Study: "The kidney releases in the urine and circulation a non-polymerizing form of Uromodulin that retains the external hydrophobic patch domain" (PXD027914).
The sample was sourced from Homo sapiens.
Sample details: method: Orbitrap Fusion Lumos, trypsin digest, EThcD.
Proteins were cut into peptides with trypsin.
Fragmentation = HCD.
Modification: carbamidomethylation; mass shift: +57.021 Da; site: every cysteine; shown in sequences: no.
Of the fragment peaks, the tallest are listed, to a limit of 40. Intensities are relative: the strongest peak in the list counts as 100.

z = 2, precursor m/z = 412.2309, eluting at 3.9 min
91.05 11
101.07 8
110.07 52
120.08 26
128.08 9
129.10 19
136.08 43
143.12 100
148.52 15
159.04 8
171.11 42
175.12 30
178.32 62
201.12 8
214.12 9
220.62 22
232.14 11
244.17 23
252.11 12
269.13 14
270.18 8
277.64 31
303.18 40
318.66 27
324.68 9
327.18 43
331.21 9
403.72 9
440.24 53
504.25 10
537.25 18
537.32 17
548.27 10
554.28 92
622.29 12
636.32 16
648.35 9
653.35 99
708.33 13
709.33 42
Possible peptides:
1. GIVNHAGR [very strong, 99%]
Chemical formula: C34H58N14O10
Intensity explained: 67%
Bond coverage: 6 of 7
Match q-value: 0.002
Peptide ends: one end was not made by the enzyme
Order not shown by the fragments: G1-I2
What each peak is:
91.05 11 n/a
101.07 8 n/a
110.07 52 imm H
120.08 26 n/a
128.08 9 n/a
129.10 19 n/a
136.08 43 n/a
143.12 100 a2
148.52 15 n/a
159.04 8 n/a
171.11 42 b2
175.12 30 y1
178.32 62 n/a
201.12 8 n/a
214.12 9 internal VN
220.62 22 y4^2+
232.14 11 y2
244.17 23 n/a
252.11 12 internal NH
269.13 14 y5-NH3^2+
270.18 8 b3
277.64 31 y5^2+
303.18 40 y3
318.66 27 y6-NH3^2+
324.68 9 n/a
327.18 43 y6^2+
331.21 9 n/a
403.72 9 parent-NH3^2+
440.24 53 y4
504.25 10 n/a
537.25 18 y5-NH3
537.32 17 n/a
548.27 10 n/a
554.28 92 y5
622.29 12 n/a
636.32 16 y6-NH3
648.35 9 n/a
653.35 99 y6
708.33 13 n/a
709.33 42 n/a